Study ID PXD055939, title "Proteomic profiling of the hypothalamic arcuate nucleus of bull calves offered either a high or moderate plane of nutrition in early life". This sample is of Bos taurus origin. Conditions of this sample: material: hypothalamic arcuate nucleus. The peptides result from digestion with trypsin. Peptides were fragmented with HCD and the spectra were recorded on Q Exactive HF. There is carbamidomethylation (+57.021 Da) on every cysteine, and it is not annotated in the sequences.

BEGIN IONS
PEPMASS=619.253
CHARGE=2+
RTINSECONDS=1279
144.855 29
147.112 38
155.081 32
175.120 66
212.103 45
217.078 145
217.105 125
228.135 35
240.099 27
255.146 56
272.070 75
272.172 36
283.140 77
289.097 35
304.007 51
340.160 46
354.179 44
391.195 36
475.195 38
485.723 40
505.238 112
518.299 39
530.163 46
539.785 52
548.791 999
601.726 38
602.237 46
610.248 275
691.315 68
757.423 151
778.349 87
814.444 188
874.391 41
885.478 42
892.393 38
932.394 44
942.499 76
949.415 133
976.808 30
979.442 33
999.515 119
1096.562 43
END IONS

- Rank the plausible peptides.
  QCGNSWNTDR - high, 99%

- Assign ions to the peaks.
  175.120 [y1]; 391.195 [y3]; 505.238 [y4]; 691.315 [y5]; 778.349 [y6]; 892.393 [y7]; 949.415 [y8]; 289.097 [b2]; 874.391 [y7-H2O]; 932.394 [y8-NH3]; 272.070 [b2-NH3]; 530.163 [b5-NH3]; 610.248 [parent-H2O++]

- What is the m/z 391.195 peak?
  That peak, m/z 391.195, is y3: the last 3 residues (TDR), charge 1+.

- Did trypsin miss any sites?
  No, none.

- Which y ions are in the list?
  y1, y3, y4, y5, y6, y7 and y8.

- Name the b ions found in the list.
  b2.